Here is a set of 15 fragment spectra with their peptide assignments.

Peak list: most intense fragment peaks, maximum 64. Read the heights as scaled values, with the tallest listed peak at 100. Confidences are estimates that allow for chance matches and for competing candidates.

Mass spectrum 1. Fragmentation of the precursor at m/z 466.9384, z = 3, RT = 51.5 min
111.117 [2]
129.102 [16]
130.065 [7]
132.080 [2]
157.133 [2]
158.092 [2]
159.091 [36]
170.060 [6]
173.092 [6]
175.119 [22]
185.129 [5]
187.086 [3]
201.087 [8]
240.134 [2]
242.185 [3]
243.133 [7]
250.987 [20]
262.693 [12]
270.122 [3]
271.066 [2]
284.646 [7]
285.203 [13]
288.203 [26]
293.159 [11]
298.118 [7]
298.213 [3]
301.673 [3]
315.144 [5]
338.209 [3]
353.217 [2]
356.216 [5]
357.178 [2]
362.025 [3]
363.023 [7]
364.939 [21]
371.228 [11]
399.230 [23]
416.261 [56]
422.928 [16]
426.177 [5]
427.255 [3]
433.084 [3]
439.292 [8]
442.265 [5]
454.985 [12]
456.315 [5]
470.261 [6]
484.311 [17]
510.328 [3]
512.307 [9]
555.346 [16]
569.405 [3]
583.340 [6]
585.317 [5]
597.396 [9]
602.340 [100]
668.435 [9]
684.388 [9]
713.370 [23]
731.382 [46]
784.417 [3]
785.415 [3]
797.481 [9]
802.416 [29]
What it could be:
1. LKELLAEWQLR - 90%
Modified residues: none | Bond coverage: 9 of 10
What each peak is: [(157.133, "int. LA-CO"), (158.092, "y1-NH3"), (159.091, "Imm-W"), (173.092, "int. AE-CO"), (175.119, "y1"), (185.129, "int. LA"), (201.087, "int. AE"), (242.185, "b2"), (243.133, "int. EL"), (288.203, "y2"), (293.159, "y4-NH3 2+"), (298.213, "int. LLA"), (301.673, "y4 2+"), (315.144, "int. WQ"), (338.209, "int. ELL-H2O"), (353.217, "b3-H2O"), (356.216, "int. ELL"), (371.228, "b3"), (399.230, "y3-NH3"), (416.261, "y3"), (427.255, "int. ELLA"), (456.315, "a4"), (484.311, "b4"), (569.405, "a5"), (585.317, "y4-NH3"), (597.396, "b5"), (602.340, "y4"), (668.435, "b6"), (713.370, "y5-H2O"), (731.382, "y5"), (784.417, "y6-H2O"), (797.481, "b7"), (802.416, "y6")]

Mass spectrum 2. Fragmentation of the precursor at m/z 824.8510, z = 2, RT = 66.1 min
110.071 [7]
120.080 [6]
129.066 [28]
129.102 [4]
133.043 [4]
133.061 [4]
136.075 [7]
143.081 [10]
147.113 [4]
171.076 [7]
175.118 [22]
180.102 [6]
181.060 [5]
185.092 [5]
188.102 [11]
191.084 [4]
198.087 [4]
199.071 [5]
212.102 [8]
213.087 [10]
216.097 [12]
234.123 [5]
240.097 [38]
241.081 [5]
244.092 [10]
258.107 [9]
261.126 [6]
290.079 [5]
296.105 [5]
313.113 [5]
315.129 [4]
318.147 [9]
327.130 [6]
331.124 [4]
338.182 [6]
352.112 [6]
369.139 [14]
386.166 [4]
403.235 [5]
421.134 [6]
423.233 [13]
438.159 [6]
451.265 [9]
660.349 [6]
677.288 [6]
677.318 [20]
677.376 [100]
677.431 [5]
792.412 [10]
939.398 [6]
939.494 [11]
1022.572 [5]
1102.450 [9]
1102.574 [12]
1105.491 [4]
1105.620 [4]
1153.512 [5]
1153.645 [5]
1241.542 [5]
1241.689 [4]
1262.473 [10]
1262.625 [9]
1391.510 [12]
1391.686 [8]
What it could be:
1. (+42.01)-SQEC(+57.02)YFDPELYR - 90%
Modified residues: acetylation on the N-terminus and carbamidomethylation on C4 | Bond coverage: 4 of 11
What each peak is: [(120.080, "Imm-F"), (133.043, "Imm-C(cam)"), (136.075, "Imm-Y"), (175.118, "y1"), (240.097, "b2-H2O"), (241.081, "b2-NH3"), (258.107, "b2"), (338.182, "y2"), (369.139, "b3-H2O"), (451.265, "y3")]

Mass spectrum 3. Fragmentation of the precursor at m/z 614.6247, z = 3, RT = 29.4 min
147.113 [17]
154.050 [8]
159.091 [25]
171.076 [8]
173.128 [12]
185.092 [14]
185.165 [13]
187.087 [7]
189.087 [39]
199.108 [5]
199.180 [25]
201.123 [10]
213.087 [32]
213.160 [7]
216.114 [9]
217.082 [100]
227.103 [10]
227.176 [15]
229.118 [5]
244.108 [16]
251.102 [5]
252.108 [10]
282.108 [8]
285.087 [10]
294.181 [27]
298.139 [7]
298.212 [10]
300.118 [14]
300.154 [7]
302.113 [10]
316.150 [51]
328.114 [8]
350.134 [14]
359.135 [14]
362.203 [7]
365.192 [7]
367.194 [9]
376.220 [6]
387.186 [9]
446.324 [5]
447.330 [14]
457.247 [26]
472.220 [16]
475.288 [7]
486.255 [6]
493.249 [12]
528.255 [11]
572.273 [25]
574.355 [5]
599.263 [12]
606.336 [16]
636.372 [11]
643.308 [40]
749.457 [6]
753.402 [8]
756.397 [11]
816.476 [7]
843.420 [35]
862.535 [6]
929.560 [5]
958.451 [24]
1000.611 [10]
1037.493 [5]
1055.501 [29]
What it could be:
1. SEVLGWDPDSLADYFK - 99%
Modified residues: none | Bond coverage: 12 of 15
What each peak is: [(147.113, "y1"), (159.091, "Imm-W"), (173.128, "int. SL-CO"), (185.092, "int. DP-CO"), (185.165, "int. VL-CO"), (189.087, "a2"), (201.123, "int. SL"), (213.087, "int. DP"), (213.160, "int. VL"), (216.114, "int. GW-CO"), (217.082, "b2"), (229.118, "int. EV"), (244.108, "int. GW"), (282.108, "int. PDS-H2O"), (294.181, "y2"), (298.139, "b3-H2O"), (300.118, "int. PDS"), (300.154, "int. LAD"), (302.113, "int. WD"), (316.150, "b3"), (328.114, "int. DPD"), (350.134, "int. ADY"), (359.135, "int. GWD"), (387.186, "int. DSLA"), (457.247, "y3"), (472.220, "int. LGWD"), (486.255, "b5"), (528.255, "y9 2+"), (572.273, "y4"), (599.263, "int. PDSLAD"), (643.308, "y5"), (756.397, "y6"), (843.420, "y7"), (958.451, "y8"), (1037.493, "y9-H2O"), (1055.501, "y9")]

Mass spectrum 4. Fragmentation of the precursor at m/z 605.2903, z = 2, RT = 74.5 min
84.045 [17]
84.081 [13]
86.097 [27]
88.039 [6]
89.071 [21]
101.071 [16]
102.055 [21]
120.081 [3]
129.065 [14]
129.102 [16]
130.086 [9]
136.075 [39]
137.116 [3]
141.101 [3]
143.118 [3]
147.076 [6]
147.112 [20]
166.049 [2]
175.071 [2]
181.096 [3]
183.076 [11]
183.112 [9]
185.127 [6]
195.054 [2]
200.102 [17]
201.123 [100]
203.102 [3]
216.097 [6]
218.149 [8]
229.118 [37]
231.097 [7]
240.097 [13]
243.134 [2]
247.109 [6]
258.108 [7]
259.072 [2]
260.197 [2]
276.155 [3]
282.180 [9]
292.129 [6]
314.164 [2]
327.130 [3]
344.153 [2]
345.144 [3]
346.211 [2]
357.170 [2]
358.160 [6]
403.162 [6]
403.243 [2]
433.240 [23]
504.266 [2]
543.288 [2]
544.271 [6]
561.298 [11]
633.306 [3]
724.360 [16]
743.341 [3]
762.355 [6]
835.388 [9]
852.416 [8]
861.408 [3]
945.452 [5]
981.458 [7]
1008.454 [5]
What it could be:
1. DLQ(+0.98)QYQSQAK - 99%
Modified residues: deamidation on Q3 | Bond coverage: 8 of 9
What each peak is: [(84.045, "Imm-Q-NH3"), (84.081, "Imm-K-NH3"), (86.097, "Imm-L/I"), (88.039, "a1"), (101.071, "Imm-Q"), (129.102, "y1-H2O"), (130.086, "y1-NH3"), (136.075, "Imm-Y"), (147.112, "y1"), (200.102, "int. QA"), (201.123, "a2"), (216.097, "int. QS"), (218.149, "y2"), (229.118, "b2"), (243.134, "int. LQ(+0.98)"), (258.108, "int. Q(+0.98)Q"), (292.129, "int. QY"), (344.153, "int. QSQ"), (346.211, "y3"), (358.160, "b3"), (433.240, "y4"), (543.288, "y5-H2O"), (544.271, "y5-NH3"), (561.298, "y5"), (724.360, "y6"), (835.388, "y7-NH3"), (852.416, "y7"), (981.458, "y8")]

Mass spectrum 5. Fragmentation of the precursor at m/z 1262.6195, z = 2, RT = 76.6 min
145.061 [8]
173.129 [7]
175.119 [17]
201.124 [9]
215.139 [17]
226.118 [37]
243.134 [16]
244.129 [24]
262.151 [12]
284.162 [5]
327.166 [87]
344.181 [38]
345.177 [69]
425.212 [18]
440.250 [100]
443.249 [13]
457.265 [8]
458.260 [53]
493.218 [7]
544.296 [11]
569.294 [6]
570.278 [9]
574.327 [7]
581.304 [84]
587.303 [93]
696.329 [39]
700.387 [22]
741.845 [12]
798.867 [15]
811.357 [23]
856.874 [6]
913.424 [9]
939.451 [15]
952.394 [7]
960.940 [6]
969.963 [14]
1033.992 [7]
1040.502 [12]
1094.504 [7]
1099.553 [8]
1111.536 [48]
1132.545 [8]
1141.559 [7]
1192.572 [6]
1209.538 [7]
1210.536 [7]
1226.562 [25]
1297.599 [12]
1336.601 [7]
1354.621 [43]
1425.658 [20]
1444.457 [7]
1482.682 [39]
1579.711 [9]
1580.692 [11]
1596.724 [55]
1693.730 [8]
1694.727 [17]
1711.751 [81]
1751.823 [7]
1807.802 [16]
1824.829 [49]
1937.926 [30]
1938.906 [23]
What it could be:
1. (+43.01)-TVTLELLDNGAGADATKDDGVYSR - 90%
Modified residues: carbamylation on the N-terminus | Bond coverage: 22 of 23
What each peak is: [(145.061, "b1"), (173.129, "int. VT-CO"), (175.119, "y1"), (201.124, "int. VT"), (215.139, "int. TL"), (226.118, "b2-H2O"), (243.134, "int. LE"), (244.129, "b2"), (262.151, "y2"), (327.166, "b3-H2O"), (344.181, "int. TLE"), (345.177, "b3"), (425.212, "y3"), (440.250, "b4-H2O"), (443.249, "int. VTLE"), (457.265, "int. TLEL"), (458.260, "b4"), (569.294, "b5-H2O"), (581.304, "y5"), (587.303, "b5"), (696.329, "y6"), (700.387, "b6"), (741.845, "y15 2+"), (798.867, "y16 2+"), (811.357, "y7"), (939.451, "y8"), (960.940, "y19-NH3 2+"), (1033.992, "y20 2+"), (1040.502, "y9"), (1094.504, "y10-NH3"), (1099.553, "b10"), (1111.536, "y10"), (1132.545, "y22-NH3 2+"), (1209.538, "y11-NH3"), (1210.536, "y11-NH3 M+1"), (1226.562, "y11"), (1297.599, "y12"), (1336.601, "y13-H2O"), (1354.621, "y13"), (1425.658, "y14"), (1482.682, "y15"), (1596.724, "y16"), (1693.730, "y17-H2O"), (1694.727, "y17-NH3"), (1711.751, "y17"), (1807.802, "y18-NH3"), (1824.829, "y18"), (1937.926, "y19")]

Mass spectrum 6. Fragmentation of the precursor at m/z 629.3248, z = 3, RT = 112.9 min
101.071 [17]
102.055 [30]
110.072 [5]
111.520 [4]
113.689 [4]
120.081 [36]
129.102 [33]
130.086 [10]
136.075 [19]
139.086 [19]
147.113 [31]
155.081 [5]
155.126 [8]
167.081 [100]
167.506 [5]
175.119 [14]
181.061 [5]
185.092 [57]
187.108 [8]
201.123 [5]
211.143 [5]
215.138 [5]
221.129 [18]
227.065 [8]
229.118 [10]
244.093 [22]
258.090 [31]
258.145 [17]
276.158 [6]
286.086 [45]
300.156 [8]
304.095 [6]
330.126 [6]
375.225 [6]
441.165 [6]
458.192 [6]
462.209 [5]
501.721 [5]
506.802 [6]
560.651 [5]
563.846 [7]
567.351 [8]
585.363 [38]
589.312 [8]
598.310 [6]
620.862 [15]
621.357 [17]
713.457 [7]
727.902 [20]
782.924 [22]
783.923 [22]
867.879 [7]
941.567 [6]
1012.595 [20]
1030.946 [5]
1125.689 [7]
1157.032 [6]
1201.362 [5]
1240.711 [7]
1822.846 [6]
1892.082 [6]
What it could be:
1. (+43.01)-EMQDVDLAEVKPLVEK - 99%
Modified residues: carbamylation on the N-terminus | Bond coverage: 11 of 15
What each peak is: [(101.071, "Imm-Q"), (102.055, "Imm-E"), (129.102, "y1-H2O"), (130.086, "y1-NH3"), (147.113, "y1"), (258.145, "y2-H2O"), (276.158, "y2"), (286.086, "b2-H2O"), (300.156, "int. DLA"), (304.095, "b2"), (375.225, "y3"), (458.192, "int. QDVD"), (506.802, "y9 2+"), (567.351, "y5-H2O"), (585.363, "y5"), (620.862, "y11 2+"), (713.457, "y6"), (727.902, "y13 2+"), (782.924, "y14-H2O 2+"), (941.567, "y8"), (1012.595, "y9"), (1125.689, "y10"), (1240.711, "y11")]

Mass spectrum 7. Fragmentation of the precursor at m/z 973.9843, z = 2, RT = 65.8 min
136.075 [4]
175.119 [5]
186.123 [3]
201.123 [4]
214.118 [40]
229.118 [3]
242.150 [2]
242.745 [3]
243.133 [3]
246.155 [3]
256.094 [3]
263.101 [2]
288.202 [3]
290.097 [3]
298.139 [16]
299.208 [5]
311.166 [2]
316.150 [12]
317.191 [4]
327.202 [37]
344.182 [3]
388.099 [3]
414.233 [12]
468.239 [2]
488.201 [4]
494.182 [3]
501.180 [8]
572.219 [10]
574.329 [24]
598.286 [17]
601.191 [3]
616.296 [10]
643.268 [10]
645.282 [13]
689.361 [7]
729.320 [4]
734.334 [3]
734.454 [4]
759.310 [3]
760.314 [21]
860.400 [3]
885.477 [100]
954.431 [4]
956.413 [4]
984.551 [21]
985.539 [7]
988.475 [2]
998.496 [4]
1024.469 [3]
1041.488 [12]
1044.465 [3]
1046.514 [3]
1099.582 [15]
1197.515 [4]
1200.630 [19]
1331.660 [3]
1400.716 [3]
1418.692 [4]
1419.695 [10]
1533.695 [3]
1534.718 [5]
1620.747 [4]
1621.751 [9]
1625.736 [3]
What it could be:
1. (+43.01)-GLLSDSMTDVPVDTGVAAR - 90%
Modified residues: carbamylation on the N-terminus | Bond coverage: 14 of 18
What each peak is: [(175.119, "y1"), (186.123, "a2"), (201.123, "int. LS"), (214.118, "b2"), (242.150, "int. VAA"), (246.155, "y2"), (290.097, "int. SDS"), (298.139, "int. LSD-H2O"), (299.208, "a3"), (316.150, "int. LSD"), (317.191, "y3"), (327.202, "b3"), (414.233, "b4"), (574.329, "y6"), (598.286, "b6-H2O"), (616.296, "b6"), (689.361, "y7"), (729.320, "b7-H2O"), (885.477, "y9"), (984.551, "y10"), (1044.465, "b10-H2O"), (1099.582, "y11"), (1200.630, "y12"), (1331.660, "y13"), (1418.692, "y14"), (1620.747, "y16")]

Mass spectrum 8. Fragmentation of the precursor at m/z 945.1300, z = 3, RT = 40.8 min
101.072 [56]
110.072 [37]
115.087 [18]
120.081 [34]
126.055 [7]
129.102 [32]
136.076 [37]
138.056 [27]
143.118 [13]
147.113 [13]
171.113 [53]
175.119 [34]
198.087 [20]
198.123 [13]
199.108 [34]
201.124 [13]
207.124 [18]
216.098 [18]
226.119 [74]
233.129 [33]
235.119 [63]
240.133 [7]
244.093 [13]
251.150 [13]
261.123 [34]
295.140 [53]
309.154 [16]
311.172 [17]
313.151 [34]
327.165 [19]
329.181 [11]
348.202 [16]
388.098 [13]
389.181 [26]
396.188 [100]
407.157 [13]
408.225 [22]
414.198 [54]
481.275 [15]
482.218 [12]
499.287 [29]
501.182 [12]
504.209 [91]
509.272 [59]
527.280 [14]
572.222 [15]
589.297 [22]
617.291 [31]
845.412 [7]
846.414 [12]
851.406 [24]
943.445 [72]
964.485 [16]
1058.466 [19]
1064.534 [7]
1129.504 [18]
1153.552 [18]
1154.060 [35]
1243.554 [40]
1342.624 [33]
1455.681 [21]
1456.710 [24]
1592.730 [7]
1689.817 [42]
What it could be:
1. TPQSIPYQDLPHLVNADGQYLFC(+57.02)R selected as M+1 - 90%
Modified residues: carbamidomethylation on C23 | Bond coverage: 12 of 23
What each peak is: [(101.072, "Imm-Q"), (110.072, "Imm-H"), (120.081, "Imm-F"), (136.076, "Imm-Y"), (171.113, "a2"), (175.119, "y1"), (198.087, "int. QS-H2O"), (198.123, "int. PQ-CO"), (199.108, "b2"), (201.124, "int. SI"), (207.124, "int. PH-CO"), (216.098, "int. QS"), (226.119, "int. PQ"), (233.129, "int. PY-CO"), (235.119, "int. PH"), (244.093, "int. QD"), (251.150, "int. HL"), (261.123, "int. PY"), (295.140, "int. PQS-H2O"), (309.154, "b3-H2O"), (311.172, "int. QSI-H2O"), (313.151, "int. PQS"), (327.165, "b3"), (329.181, "int. QSI"), (348.202, "int. LPH"), (389.181, "int. PYQ"), (396.188, "b4-H2O"), (407.157, "int. YQD"), (414.198, "b4"), (482.218, "y3"), (499.287, "a5"), (504.209, "int. PYQD"), (509.272, "b5-H2O"), (527.280, "b5"), (617.291, "int. PYQDL"), (845.412, "y14 2+"), (943.445, "y7"), (1058.466, "y8"), (1129.504, "y9"), (1153.552, "y19 2+"), (1154.060, "y19 2+ M+1"), (1243.554, "y10"), (1342.624, "y11"), (1689.817, "y14")]

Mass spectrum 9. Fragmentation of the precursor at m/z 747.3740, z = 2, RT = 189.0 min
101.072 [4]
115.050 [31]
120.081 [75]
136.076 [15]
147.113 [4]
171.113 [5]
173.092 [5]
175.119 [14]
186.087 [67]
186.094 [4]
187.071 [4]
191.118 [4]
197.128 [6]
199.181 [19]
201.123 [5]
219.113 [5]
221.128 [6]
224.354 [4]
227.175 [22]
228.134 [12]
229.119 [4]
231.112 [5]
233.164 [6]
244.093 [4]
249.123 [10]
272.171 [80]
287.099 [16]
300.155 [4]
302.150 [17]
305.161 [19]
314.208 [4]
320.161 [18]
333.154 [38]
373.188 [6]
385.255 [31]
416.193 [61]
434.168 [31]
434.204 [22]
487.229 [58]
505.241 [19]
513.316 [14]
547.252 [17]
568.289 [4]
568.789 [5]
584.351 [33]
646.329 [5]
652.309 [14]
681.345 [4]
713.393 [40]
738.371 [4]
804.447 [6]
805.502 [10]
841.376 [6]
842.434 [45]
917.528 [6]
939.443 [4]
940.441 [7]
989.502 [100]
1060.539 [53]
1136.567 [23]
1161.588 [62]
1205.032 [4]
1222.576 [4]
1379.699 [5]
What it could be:
1. (+43.01)-AAFTAFEEAQLPR - 99%
Modified residues: carbamylation on the N-terminus | Bond coverage: 12 of 12
What each peak is: [(101.072, "Imm-Q"), (115.050, "b1"), (120.081, "Imm-F"), (173.092, "int. TA"), (175.119, "y1"), (186.087, "b2"), (191.118, "int. AF-CO"), (219.113, "int. AF"), (221.128, "int. FT-CO"), (231.112, "int. FT-H2O"), (249.123, "int. FT"), (272.171, "y2"), (302.150, "int. AFT-H2O"), (305.161, "a3"), (320.161, "int. AFT"), (333.154, "b3"), (385.255, "y3"), (416.193, "b4-H2O"), (434.204, "b4"), (487.229, "b5-H2O"), (505.241, "b5"), (513.316, "y4"), (584.351, "y5"), (652.309, "b6"), (681.345, "y12-H2O 2+"), (713.393, "y6"), (738.371, "p-H2O 2+"), (842.434, "y7"), (989.502, "y8"), (1060.539, "y9"), (1161.588, "y10"), (1222.576, "b11"), (1379.699, "y12")]

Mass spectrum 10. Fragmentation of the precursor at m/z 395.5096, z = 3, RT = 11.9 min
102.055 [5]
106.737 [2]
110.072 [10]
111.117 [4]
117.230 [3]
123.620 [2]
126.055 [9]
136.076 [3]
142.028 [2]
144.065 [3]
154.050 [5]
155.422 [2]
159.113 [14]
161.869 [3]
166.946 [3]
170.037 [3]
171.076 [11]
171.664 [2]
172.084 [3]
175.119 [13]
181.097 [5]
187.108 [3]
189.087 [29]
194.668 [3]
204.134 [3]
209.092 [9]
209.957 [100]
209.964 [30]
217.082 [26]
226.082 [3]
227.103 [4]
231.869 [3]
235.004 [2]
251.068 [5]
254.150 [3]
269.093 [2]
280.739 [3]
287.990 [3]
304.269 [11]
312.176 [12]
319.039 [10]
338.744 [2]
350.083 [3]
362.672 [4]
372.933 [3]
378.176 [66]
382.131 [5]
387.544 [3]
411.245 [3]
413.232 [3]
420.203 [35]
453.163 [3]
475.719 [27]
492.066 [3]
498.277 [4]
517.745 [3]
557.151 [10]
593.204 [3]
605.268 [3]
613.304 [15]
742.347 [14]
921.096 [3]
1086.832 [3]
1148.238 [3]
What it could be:
1. SEEPEDSVHR - 99%
Modified residues: none | Bond coverage: 8 of 9
What each peak is: [(102.055, "Imm-E"), (110.072, "Imm-H"), (175.119, "y1"), (189.087, "a2"), (217.082, "b2"), (312.176, "y2"), (362.672, "y6-H2O 2+"), (411.245, "y3"), (420.203, "y7 2+"), (475.719, "y8-H2O 2+"), (498.277, "y4"), (613.304, "y5"), (742.347, "y6")]

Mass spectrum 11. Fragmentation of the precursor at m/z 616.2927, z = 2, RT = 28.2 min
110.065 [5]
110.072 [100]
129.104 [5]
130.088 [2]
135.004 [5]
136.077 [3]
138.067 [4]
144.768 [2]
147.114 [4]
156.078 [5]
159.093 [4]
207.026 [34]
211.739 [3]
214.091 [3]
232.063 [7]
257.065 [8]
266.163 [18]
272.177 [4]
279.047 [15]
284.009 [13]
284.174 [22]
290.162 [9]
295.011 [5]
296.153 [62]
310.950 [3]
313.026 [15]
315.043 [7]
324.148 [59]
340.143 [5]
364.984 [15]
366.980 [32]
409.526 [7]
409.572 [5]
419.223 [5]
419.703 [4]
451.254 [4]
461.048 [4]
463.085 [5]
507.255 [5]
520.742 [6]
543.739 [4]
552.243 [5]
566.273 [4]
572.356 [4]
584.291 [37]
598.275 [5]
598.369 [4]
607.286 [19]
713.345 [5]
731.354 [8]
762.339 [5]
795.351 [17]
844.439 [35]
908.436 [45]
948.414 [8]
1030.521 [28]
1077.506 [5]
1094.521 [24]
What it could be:
1. HWLNSYM(+15.99)HK - 99%
Modified residues: oxidation on M7 | Bond coverage: 5 of 8
What each peak is: [(110.072, "Imm-H"), (129.104, "y1-H2O"), (130.088, "y1-NH3"), (136.077, "Imm-Y"), (147.114, "y1"), (159.093, "Imm-W"), (266.163, "y2-H2O"), (284.174, "y2"), (296.153, "a2"), (324.148, "b2"), (419.223, "b3-H2O"), (584.291, "p-CH4SO 2+"), (607.286, "p-H2O 2+"), (731.354, "y6-CH4SO"), (795.351, "y6"), (844.439, "y7-CH4SO"), (908.436, "y7"), (948.414, "b7"), (1030.521, "y8-CH4SO"), (1094.521, "y8")]

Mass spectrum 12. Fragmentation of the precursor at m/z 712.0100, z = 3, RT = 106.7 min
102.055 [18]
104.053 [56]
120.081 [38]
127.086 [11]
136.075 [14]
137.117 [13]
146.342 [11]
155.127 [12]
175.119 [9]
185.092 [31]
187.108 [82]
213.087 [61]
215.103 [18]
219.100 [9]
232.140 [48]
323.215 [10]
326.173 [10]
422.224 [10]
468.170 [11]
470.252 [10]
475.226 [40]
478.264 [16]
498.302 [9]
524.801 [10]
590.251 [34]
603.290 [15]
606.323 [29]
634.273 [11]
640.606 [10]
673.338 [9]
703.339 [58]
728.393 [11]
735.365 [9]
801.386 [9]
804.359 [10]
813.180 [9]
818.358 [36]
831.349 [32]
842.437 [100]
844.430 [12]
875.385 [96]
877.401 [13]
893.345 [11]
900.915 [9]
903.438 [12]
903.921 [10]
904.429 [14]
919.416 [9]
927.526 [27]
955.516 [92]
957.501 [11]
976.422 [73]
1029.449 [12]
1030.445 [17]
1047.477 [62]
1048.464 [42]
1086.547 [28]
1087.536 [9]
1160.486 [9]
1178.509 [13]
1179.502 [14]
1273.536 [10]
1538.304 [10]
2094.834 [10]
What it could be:
1. VREITENLMATGDLDQDGR selected as M+1 - 90%
Modified residues: none | Bond coverage: 13 of 18
What each peak is: [(102.055, "Imm-E"), (104.053, "Imm-M"), (120.081, "b2-NH3 2+"), (175.119, "y1"), (232.140, "y2"), (475.226, "y4"), (478.264, "b8 2+"), (498.302, "b4"), (590.251, "y5"), (703.339, "y6"), (728.393, "b6"), (818.358, "y7"), (842.437, "b7"), (875.385, "y8"), (927.526, "a8"), (955.516, "b8"), (976.422, "y9"), (1029.449, "y10-H2O"), (1030.445, "y10-NH3"), (1047.477, "y10"), (1086.547, "b9"), (1160.486, "y11-H2O"), (1178.509, "y11")]

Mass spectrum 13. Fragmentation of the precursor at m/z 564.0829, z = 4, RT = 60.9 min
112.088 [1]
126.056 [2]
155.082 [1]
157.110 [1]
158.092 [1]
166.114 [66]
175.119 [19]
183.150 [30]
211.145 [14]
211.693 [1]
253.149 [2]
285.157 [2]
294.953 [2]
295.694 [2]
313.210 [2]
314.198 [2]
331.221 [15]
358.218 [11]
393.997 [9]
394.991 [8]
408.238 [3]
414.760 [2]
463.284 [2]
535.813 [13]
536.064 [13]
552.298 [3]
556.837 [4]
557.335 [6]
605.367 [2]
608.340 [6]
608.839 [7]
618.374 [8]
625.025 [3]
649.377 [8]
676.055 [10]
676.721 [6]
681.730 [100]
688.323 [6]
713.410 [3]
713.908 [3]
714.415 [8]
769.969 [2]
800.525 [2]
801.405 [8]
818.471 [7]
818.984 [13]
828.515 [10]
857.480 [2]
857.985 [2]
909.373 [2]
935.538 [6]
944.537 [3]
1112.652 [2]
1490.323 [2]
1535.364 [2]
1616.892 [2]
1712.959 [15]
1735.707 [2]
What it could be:
1. LPPGPRPLPLLGNLLQMDRR - 90%
Modified residues: none | Bond coverage: 10 of 19
What each peak is: [(112.088, "Imm-R-NH3"), (155.082, "int. PG"), (157.110, "y1-H2O"), (158.092, "y1-NH3"), (166.114, "y2 2+"), (175.119, "y1"), (183.150, "a2"), (211.145, "b2"), (285.157, "int. LGN"), (313.210, "y2-H2O"), (314.198, "y2-NH3"), (331.221, "y2"), (358.218, "b7 2+"), (408.238, "int. PGPR"), (414.760, "b8 2+"), (463.284, "b9 2+"), (535.813, "y19 4+"), (536.064, "y19 4+ M+1"), (608.340, "y10 2+"), (608.839, "y10 2+ M+1"), (618.374, "b6"), (649.377, "y17 3+"), (681.730, "y18 3+"), (688.323, "y5-NH3"), (713.410, "y12 2+"), (713.908, "y12 2+ M+1"), (801.405, "y6-NH3"), (818.471, "y14 2+"), (828.515, "b8")]

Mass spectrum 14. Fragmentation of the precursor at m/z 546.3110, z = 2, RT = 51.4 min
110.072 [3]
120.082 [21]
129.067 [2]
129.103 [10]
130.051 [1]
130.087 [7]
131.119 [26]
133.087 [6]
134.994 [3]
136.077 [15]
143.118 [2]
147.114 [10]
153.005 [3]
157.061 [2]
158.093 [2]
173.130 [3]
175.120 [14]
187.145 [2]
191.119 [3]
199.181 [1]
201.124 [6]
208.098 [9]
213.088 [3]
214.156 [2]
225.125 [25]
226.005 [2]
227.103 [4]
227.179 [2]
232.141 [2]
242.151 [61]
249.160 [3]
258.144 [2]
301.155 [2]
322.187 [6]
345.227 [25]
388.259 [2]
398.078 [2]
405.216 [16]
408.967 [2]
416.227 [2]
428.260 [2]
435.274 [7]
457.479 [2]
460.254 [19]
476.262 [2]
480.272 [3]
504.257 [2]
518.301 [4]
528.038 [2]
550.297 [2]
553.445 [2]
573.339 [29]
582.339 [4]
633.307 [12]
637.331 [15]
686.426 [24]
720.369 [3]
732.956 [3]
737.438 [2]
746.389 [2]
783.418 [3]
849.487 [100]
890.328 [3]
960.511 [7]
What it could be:
1. LQYLIDLGR selected as M+1 - 90%
Modified residues: none | Bond coverage: 7 of 8
What each peak is: [(136.077, "Imm-Y"), (158.093, "y1-NH3"), (175.120, "y1"), (199.181, "int. LI-CO"), (214.156, "a2"), (225.125, "b2-NH3"), (227.179, "int. LI"), (232.141, "y2"), (242.151, "b2"), (345.227, "y3"), (405.216, "b3"), (460.254, "y4"), (480.272, "y8-H2O 2+"), (518.301, "b4"), (573.339, "y5"), (686.426, "y6"), (849.487, "y7")]

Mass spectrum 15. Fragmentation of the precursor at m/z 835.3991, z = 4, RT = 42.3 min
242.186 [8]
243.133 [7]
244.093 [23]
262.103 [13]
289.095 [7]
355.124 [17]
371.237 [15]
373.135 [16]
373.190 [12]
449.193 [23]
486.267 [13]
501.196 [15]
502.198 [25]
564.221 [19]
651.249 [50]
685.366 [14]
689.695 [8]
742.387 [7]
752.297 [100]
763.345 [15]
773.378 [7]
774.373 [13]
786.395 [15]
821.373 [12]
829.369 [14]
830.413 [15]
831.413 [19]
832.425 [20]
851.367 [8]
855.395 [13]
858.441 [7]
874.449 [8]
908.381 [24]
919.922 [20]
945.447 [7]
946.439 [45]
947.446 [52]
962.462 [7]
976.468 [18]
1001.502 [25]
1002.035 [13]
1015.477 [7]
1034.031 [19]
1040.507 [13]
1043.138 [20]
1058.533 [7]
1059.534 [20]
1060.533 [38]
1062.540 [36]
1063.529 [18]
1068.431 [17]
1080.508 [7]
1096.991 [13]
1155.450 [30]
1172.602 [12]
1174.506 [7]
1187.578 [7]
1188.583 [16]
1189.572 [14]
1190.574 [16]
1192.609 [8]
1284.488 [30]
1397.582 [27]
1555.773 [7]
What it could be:
1. VLC(+57.02)QGLKDSPC(+57.02)QLEALKLESC(+57.02)GVTSDNC(+57.02)R selected as M+1 - 90%
Modified residues: carbamidomethylation on C3, carbamidomethylation on C11, carbamidomethylation on C21 and carbamidomethylation on C28 | Bond coverage: 18 of 28
What each peak is: [(242.186, "int. LK"), (243.133, "int. LE"), (289.095, "int. C(+57.02)Q"), (373.190, "b3"), (449.193, "y3"), (564.221, "y4"), (651.249, "y5"), (685.366, "b18 3+"), (752.297, "y6"), (763.345, "y13 2+"), (851.367, "y7"), (855.395, "y15 2+"), (908.381, "y8"), (919.922, "y16 2+"), (946.439, "y25 3+"), (976.468, "y17 2+"), (1001.502, "b9"), (1040.507, "y18 2+"), (1068.431, "y9"), (1155.450, "y10"), (1284.488, "y11"), (1397.582, "y12")]

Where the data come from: Sample species: Homo sapiens. Proteins were cut into peptides with trypsin. Spectra were acquired by HCD fragmentation.